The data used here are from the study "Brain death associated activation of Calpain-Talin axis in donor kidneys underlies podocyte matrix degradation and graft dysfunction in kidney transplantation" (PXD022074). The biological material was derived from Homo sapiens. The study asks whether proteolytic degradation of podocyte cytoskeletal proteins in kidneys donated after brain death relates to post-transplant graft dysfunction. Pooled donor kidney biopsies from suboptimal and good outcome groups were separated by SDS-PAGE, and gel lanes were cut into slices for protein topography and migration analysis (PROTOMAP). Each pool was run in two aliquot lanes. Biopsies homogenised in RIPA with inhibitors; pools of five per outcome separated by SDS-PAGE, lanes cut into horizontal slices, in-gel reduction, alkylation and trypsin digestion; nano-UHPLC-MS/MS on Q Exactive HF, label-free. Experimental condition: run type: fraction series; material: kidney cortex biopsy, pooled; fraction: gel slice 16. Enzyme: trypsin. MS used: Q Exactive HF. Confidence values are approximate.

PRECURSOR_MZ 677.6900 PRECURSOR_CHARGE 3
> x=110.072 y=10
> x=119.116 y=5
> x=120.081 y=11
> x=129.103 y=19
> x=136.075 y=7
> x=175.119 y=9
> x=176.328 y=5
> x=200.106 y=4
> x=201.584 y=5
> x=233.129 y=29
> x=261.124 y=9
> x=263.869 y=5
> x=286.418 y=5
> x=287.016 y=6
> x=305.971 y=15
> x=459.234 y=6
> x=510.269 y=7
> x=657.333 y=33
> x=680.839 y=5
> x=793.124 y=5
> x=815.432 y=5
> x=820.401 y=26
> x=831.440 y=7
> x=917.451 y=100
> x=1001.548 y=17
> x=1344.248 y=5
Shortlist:
1. LDFKQGAAIGIPYFTAYR | 0.90
Elemental formula: C97H143N23O25
Precursor mass error: -7.1 ppm
Intensity explained: 72%
Cleavages seen: 7 of 17
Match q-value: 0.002
Source protein: Quinone oxidoreductase (CRYZ, Q08257)
Position in protein: 121-138
Neutral mass: 2030.048 Da
Fragment assignments: y1 = 175.119, y4 = 510.269, y5 = 657.333, y6 = 820.401, y7 = 917.451, y7²⁺ = 459.234, b8 = 831.440, b10 = 1001.548, int. PY-CO = 233.129, int. PY = 261.124, imm F = 120.081, imm Y = 136.075